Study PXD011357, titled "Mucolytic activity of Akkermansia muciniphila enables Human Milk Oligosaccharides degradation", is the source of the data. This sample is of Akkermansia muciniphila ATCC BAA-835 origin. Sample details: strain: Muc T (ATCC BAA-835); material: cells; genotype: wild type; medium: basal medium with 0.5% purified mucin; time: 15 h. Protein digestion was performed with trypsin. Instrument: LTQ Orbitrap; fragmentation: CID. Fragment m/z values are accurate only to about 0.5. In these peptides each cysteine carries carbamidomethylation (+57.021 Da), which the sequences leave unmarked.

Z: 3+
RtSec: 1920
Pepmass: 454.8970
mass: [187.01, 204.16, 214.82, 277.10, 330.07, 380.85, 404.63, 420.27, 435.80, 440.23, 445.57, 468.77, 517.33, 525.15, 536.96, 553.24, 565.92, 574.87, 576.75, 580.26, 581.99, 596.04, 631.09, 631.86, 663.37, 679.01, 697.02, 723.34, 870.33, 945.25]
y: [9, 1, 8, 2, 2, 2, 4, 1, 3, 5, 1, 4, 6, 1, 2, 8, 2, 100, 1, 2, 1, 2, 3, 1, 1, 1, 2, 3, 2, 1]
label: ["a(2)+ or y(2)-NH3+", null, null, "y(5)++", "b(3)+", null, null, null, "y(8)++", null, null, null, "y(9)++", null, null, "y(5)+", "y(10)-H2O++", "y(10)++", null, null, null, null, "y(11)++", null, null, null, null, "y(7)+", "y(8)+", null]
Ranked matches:
1. TLDYFGLPHDGK, probability 0.99
PTMs: none
Elemental formula: C63H91N15O19
Explained intensity: 77%
Bond coverage: 6 of 11
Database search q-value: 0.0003
From protein: NADH-quinone oxidoreductase subunit H (nuoH, B2ULY6)
Protein positions: 83-94
Order not fixed by the main ion series: G6-L7, P8-K12